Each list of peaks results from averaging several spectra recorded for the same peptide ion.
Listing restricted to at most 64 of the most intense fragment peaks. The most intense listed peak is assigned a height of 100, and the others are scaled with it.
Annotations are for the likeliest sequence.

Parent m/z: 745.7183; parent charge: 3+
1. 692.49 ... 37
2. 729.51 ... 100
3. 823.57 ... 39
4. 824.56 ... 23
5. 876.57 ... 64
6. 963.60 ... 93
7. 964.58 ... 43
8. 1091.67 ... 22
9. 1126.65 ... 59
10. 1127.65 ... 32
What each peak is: y7 729.51; y8 876.57; y9 963.60; y10 1126.65; b8 823.57; b7-H2O 692.49; b12-H2O 1091.67; b8 iso1 824.56; y9 iso1 964.58; y10 iso1 1127.65
Rank 1: SSHAITLLGGTAYSFGGELTPR (0.60); none of these (0.40)

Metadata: The biological material was derived from Zea mays. Fragmentation by HCD. Low-resolution MS/MS; allow 0.5 m/z on fragment masses.